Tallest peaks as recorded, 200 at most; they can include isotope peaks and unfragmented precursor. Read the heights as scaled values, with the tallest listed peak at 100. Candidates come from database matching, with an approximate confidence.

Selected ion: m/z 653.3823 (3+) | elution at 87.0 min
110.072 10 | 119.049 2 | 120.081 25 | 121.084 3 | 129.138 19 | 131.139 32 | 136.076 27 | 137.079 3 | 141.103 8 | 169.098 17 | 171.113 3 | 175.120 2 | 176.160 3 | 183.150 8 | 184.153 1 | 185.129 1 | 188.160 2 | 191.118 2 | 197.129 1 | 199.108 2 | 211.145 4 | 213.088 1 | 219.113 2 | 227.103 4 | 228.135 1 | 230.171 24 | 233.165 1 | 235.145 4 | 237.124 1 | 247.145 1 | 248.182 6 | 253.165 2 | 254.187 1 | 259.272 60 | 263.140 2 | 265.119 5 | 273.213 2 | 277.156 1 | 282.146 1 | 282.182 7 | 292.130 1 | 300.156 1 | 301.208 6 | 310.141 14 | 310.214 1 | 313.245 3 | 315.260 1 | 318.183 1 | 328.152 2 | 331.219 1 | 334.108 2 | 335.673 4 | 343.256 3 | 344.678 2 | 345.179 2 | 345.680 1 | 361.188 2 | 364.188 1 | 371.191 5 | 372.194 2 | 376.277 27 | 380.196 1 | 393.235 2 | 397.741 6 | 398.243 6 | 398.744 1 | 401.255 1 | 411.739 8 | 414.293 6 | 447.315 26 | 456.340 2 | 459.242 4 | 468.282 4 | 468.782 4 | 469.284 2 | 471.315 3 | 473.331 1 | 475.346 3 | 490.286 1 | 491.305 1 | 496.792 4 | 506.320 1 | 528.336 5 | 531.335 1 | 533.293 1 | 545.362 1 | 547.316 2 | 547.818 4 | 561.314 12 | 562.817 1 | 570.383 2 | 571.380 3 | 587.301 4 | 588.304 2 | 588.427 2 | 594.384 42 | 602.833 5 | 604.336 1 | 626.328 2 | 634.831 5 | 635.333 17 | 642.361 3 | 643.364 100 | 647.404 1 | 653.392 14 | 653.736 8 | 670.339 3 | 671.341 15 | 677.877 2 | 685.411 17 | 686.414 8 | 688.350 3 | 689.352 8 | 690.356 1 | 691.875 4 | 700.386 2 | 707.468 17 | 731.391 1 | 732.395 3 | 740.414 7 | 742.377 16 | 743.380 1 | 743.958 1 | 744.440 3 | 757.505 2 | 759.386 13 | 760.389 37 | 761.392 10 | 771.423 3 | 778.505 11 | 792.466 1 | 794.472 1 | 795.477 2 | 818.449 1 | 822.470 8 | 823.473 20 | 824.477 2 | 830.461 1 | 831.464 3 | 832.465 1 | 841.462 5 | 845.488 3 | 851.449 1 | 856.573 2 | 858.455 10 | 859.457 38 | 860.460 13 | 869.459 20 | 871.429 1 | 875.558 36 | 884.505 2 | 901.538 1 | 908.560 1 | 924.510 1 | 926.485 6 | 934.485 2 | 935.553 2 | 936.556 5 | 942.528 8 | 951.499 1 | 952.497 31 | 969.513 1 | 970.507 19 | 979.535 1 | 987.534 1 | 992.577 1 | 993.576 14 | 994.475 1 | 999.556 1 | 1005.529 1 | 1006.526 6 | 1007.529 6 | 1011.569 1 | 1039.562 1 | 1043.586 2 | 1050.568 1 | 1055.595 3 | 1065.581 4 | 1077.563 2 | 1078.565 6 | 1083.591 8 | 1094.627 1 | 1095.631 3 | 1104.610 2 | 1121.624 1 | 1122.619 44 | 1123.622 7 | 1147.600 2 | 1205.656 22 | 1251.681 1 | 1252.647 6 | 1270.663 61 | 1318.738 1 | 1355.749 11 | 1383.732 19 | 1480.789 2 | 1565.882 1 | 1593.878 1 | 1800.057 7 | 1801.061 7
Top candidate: (tmt)-ALGGDPETLPAIFAK(tmt)
Match confidence: confident, 99%
Monoisotopic mass: 1957.1290 Da
Matched intensity: 36%
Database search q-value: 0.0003
From protein: Uncharacterized protein YxjH (yxjH, P42319)
Taxon: Bacillus subtilis
Neutral mass: 1957.125 Da
Residues the ladder does not order: none
Labelled peaks: {"120.081": "imm. F", "121.084": "imm. F M+1", "129.138": "tag reporter", "131.139": "tag reporter", "228.135": "int(LGG)", "230.171": "cleaved tag", "273.213": "a1", "282.182": "int(LPA)", "301.208": "b1", "310.141": "int(PET-H2O)", "328.152": "int(PET)", "376.277": "y1", "414.293": "b2", "447.315": "y2", "471.315": "b3", "528.336": "b4", "594.384": "y3", "643.364": "b5", "707.468": "y4", "740.414": "b6", "778.505": "y5", "841.462": "a7", "851.449": "b7-H2O", "869.459": "b7", "875.558": "y6", "952.497": "b8-H2O", "970.507": "b8", "1055.595": "a9", "1065.581": "b9-H2O", "1083.591": "b9", "1251.681": "b11"}

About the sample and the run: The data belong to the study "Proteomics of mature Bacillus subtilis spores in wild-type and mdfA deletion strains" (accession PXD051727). The specimen is from Bacillus subtilis PY79. Protein digestion was performed with trypsin. Which instrument? Orbitrap Fusion.